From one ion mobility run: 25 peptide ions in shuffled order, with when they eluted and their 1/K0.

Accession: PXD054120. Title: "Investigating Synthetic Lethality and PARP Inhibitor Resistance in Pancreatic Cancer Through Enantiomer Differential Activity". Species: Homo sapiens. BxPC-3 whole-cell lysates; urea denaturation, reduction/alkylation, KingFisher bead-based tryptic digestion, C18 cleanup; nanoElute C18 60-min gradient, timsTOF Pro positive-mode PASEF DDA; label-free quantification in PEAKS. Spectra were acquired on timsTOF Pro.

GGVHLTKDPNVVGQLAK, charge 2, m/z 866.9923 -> 1/K0 1.137, RT 25.2 min
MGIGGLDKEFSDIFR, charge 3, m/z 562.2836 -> 1/K0 0.835, RT 48.1 min
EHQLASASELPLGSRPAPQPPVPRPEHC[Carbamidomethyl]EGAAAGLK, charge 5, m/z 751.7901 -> 1/K0 1.061, RT 29.4 min
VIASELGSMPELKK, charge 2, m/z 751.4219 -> 1/K0 1.058, RT 31.1 min
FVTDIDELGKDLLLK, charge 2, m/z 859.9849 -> 1/K0 1.176, RT 49.3 min
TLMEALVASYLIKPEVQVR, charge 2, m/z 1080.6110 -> 1/K0 1.354, RT 52.8 min
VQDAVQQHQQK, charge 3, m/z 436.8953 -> 1/K0 0.763, RT 9.9 min
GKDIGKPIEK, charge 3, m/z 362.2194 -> 1/K0 0.739, RT 7.8 min
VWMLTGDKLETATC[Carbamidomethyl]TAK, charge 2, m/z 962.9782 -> 1/K0 1.187, RT 34.7 min
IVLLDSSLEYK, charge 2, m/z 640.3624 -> 1/K0 0.982, RT 39.5 min
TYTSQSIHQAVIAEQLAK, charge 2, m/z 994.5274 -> 1/K0 1.219, RT 30.2 min
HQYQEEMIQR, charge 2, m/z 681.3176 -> 1/K0 0.972, RT 17.1 min
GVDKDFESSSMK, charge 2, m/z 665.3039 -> 1/K0 0.966, RT 18.7 min
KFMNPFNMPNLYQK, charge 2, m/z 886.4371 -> 1/K0 1.112, RT 40.8 min
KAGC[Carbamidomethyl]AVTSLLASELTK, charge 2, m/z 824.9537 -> 1/K0 1.081, RT 36.9 min
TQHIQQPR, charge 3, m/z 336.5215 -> 1/K0 0.688, RT 10.5 min
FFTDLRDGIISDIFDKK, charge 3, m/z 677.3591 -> 1/K0 0.961, RT 49.1 min
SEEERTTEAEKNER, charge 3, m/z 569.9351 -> 1/K0 0.856, RT 10.2 min
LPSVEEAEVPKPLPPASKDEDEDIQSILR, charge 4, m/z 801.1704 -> 1/K0 1.053, RT 40.8 min
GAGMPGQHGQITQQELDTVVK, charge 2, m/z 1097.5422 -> 1/K0 1.212, RT 30.0 min
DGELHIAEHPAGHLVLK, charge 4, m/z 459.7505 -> 1/K0 0.820, RT 26.2 min
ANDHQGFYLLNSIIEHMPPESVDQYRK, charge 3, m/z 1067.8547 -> 1/K0 1.083, RT 47.7 min
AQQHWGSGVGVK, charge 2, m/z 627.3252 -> 1/K0 0.951, RT 16.6 min
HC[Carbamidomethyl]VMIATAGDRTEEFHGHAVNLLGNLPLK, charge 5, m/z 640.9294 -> 1/K0 0.927, RT 37.3 min
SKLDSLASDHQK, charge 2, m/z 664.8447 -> 1/K0 0.976, RT 13.7 min